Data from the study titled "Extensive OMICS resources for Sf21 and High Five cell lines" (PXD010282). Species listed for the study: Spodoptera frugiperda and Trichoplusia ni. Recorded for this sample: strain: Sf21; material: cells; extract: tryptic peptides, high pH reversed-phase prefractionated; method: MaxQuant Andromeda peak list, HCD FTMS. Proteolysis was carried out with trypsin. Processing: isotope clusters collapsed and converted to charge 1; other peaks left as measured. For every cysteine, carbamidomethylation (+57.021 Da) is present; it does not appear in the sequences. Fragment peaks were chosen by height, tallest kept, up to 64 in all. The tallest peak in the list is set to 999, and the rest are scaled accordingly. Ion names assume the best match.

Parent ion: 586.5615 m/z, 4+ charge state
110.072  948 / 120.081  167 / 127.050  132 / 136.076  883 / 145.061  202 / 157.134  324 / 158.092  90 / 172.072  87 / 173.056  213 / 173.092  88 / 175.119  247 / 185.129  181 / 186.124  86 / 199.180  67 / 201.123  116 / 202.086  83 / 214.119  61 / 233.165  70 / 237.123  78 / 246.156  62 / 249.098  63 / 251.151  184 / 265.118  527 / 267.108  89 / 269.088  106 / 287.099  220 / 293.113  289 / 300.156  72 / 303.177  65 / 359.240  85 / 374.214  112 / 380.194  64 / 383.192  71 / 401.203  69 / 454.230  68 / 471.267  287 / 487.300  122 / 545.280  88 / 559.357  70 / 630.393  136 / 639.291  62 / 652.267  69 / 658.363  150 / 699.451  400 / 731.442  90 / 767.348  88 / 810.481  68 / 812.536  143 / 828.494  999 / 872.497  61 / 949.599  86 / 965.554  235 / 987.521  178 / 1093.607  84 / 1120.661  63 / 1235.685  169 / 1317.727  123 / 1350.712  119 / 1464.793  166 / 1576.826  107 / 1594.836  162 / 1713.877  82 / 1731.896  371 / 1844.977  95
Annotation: 175.12 -> y1, 246.16 -> y2, 359.24 -> y3, 559.36 -> y5, 630.39 -> y6, 731.44 -> y7, 828.49 -> y8, 965.55 -> y9, 1093.61 -> y10, 1594.84 -> y14, 1731.90 -> y15, 1844.98 -> y16, 173.06 -> b2, 287.10 -> b3, 158.09 -> y1-17, 810.48 -> y8-18, 1317.73 -> y12-17, 1576.83 -> y14-18, 1713.88 -> y15-18, 269.09 -> b3-18, 145.06 -> a2, 157.13 -> internal IA-28, 172.07 -> internal GN, 173.09 -> internal TA, 185.13 -> internal IA, 186.12 -> internal NV-28, 201.12 -> internal SL, 214.12 -> internal NV, 249.10 -> internal HE-18, 251.15 -> internal LH, 267.11 -> internal HE, 380.19 -> internal LHE, 110.07 -> Imm-H
What it could be:
1. DGNVLLHEMQIQHPTASLIAR (0.99)
PTMs: none | Chemical formula: C101H167N31O31S | Calculated mass: 2342.2165 Da | Error: +0.2 ppm | Matched intensity: 55% | Order taken from the database: D1-G2, V4-L5, E8-I11, S17-L18